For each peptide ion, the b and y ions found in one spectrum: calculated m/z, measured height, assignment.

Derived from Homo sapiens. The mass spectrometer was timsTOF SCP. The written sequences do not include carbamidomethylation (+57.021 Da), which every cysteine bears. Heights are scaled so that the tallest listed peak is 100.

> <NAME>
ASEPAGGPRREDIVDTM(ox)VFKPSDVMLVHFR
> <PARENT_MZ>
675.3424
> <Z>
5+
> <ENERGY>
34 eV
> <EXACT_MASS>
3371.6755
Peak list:
385.172 48 b4+
459.246 68 y3+
558.315 100 y4+
600.813 16 y10++
664.861 70 y11++
671.399 61 y5+
718.368 78 b14++
738.395 70 y12++
775.882 58 b15++
787.929 45 y13++
802.439 48 y6+
899.923 48 b17++
911.971 54 y15++

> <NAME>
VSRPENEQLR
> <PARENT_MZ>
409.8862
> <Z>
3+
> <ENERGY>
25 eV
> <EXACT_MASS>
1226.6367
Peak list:
288.203 43 y2+
416.262 44 y3+
443.225 43 y7++
545.304 23 y4+
564.791 100 y9++
569.304 27 b5+
659.347 30 y5+
683.347 18 b6+
788.390 18 y6+
812.390 4 b7+
885.442 43 y7+
940.448 28 b8+

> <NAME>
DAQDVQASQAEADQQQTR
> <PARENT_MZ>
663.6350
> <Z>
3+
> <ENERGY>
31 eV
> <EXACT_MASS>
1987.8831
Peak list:
276.167 96 y2+
315.130 69 b3+
430.157 78 b4+
488.228 99 y8++
523.747 51 y9++
529.225 51 b5+
532.284 94 y4+
657.284 70 b6+
660.342 55 y5+
728.321 34 b7+
775.369 54 y6+
815.353 47 b8+
846.406 61 y7+
943.412 36 b9+
975.449 100 y8+
1014.449 57 b10+
1046.486 8 y9+

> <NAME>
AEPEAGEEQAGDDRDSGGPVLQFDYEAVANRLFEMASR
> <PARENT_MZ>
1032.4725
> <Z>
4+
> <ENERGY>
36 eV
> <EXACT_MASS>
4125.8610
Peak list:
498.219 53 b5+
555.241 67 b6+
684.284 100 b7+
813.326 67 b8+
828.912 86 y14++
886.354 63 b18++

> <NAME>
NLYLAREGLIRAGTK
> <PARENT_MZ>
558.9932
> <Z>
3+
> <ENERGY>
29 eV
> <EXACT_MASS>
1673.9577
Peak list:
376.219 46 y4+
391.198 58 b3+
408.259 56 y8++
532.320 26 y5+
550.830 38 y10++
586.349 41 y11++
642.891 46 y12++
645.404 30 y6+
724.423 100 y13++
758.488 27 y7+
764.933 61 b14++
780.965 49 y14++

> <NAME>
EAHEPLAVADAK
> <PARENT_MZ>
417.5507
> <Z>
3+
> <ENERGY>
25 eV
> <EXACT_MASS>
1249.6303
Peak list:
338.146 63 b3+
404.214 100 y4+
467.188 73 b4+
503.282 37 y5+
564.241 65 b5+
574.320 62 y6+
677.325 79 b6+
687.404 38 y7+

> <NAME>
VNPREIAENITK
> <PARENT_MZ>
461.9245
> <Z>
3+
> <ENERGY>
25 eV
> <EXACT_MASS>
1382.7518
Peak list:
214.119 4 b2+
248.160 24 y2+
298.661 39 b5++
311.171 30 b3+
361.245 27 y3+
467.272 15 b4+
475.287 53 y4+
585.828 80 y10++
596.315 29 b5+
604.330 31 y5+
642.849 100 y11++
675.367 25 y6+
780.436 27 b7+
917.494 15 y8+
1023.522 27 b9+